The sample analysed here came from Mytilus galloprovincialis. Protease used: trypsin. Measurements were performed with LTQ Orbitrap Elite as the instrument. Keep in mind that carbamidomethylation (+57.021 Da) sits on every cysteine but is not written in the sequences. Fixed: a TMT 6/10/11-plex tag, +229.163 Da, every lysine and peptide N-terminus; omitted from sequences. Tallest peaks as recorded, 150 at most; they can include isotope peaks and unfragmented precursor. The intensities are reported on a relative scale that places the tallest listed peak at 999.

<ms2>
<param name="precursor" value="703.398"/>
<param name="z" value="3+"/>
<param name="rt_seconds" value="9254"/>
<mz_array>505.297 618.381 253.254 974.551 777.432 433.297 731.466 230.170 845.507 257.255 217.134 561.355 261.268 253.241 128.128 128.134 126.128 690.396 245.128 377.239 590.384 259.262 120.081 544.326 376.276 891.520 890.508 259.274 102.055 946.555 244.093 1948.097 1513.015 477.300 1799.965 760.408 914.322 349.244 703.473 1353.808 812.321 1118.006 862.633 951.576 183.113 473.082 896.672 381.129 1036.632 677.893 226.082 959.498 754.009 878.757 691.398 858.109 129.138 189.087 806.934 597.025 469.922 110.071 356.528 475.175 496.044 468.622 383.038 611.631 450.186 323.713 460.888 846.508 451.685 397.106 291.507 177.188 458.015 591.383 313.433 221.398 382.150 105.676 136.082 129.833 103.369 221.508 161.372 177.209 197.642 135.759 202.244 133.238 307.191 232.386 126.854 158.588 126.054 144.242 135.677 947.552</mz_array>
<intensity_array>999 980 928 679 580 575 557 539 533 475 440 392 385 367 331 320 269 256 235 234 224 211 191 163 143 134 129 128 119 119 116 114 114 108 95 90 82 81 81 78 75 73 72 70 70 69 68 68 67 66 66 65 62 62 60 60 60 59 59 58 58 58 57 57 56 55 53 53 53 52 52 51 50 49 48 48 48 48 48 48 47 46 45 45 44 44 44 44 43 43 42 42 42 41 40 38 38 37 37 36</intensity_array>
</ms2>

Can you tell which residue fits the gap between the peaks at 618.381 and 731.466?
They sit 113.085 apart, and that matches leucine or isoleucine (L/I) (residue mass 113.084).

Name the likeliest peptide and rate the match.
FQIINEPFISEQGK - firm

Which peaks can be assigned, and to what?
102.06 = immonium E, 120.08 = immonium F, 126.13 = reporter ion, 128.13 = reporter ion, 128.13 = reporter ion, 129.14 = reporter ion, 217.13 = int PF-CO, 226.08 = int NE-H2O, 230.17 = intact tag, 244.09 = int NE, 245.13 = int PF, 349.24 = a1, 376.28 = y1, 377.24 = b1, 433.30 = y2, 477.30 = a2, 505.30 = b2, 544.33 = y3-NH3, 561.36 = y3, 590.38 = a3, 591.38 = a3+i, 618.38 = b3, 690.40 = y4, 691.40 = y4+i, 703.47 = a4, 731.47 = b4, 760.41 = y5-NH3, 777.43 = y5, 845.51 = b5, 846.51 = b5+i, 890.51 = y6, 946.56 = a6, 947.55 = a6+i, 974.55 = b6

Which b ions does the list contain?
b1, b2, b3, b4, b5 and b6.

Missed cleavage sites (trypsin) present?
None present.

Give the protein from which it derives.
Chromodomain-helicase-DNA-binding protein 4 (MGAL_10B093480, A0A8B6G4I7), residues 1314 to 1327.